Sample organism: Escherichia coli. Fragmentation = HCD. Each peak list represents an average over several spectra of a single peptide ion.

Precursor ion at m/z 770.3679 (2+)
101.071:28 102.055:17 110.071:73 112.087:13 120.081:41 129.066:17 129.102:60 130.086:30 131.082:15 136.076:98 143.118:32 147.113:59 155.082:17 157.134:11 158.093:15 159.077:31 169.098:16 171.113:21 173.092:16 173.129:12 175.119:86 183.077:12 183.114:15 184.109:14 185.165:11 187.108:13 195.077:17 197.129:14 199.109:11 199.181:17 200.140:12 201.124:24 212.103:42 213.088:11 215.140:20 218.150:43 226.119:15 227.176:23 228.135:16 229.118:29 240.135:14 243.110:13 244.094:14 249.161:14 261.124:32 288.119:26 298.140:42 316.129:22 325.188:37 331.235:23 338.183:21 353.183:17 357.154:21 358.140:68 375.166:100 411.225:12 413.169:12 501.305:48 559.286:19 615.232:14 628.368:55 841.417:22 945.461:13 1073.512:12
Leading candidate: Q(pyro)AGLNQSDDPAEIAK (99%)
Calculated mass: 1538.7213 Da | Explained intensity: 33% | Bonds covered: 8 of 14 | Residues the ladder does not order: Q1-A2, G3-L4, S7-D9, P10-E12
Matched peaks: 129.102 -> y1-H2O | 147.113 -> y1 | 628.368 -> y6 | 218.150 -> y2 | 298.140 -> PAE internal | 212.103 -> a3 | 325.188 -> a4 | 130.086 -> y1-NH3 | 101.071 -> imm Q | 201.124 -> y2-NH3 | 331.235 -> y3 | 353.183 -> b4 | 102.055 -> imm E | 155.082 -> a2 | 945.461 -> y9 | 1073.512 -> y10 | 411.225 -> PAEI internal | 183.077 -> b2 | 413.169 -> DPAE internal | 200.140 -> y2-H2O